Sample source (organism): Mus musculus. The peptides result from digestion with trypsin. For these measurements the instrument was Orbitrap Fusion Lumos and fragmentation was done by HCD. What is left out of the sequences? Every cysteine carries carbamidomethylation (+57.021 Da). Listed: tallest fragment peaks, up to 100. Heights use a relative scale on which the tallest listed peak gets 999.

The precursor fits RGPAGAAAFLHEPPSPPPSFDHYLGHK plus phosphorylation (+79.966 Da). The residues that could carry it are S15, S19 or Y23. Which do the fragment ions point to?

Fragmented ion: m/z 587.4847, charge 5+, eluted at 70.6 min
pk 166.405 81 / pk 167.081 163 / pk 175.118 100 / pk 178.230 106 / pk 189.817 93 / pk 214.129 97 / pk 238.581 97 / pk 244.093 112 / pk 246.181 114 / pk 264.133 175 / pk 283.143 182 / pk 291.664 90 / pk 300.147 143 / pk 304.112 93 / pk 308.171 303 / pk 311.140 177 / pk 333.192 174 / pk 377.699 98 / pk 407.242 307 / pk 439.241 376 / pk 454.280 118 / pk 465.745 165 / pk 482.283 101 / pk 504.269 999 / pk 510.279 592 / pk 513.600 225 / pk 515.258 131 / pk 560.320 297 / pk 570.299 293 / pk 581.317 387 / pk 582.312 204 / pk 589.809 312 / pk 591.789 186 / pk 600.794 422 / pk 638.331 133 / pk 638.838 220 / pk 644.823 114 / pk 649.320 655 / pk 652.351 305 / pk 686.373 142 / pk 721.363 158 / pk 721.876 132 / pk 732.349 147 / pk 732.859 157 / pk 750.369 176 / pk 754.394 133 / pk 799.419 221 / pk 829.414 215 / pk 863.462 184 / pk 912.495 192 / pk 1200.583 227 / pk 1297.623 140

The modification is on S15: RGPAGAAAFLHEPPS(+79.97)PPPSFDHYLGHK. y10(2+) at 600.794, y11(2+) at 649.320 and y10 at 1200.583: consistent with S15, not with S19. The site that agrees with y10(2+) at 600.794, y11(2+) at 649.320 and y10 at 1200.583 is S15 and not Y23.

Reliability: 0.99
Fragment annotation:
454.280: y4
754.394: y6
377.699: y6(2+)
1200.583: y10
600.794: y10(2+)
1297.623: y11
649.320: y11(2+)
214.129: b2
439.241: b5
510.279: b6
581.317: b7
652.351: b8
799.419: b9
912.495: b10
589.809: b12(2+)
638.331: b13(2+)
591.789: y10-H2O(2+)
732.349: y13-H3PO4(2+)
829.414: y15-H3PO4(2+)
721.363: b15-H3PO4(2+)
482.283: a6
308.171: internal LGH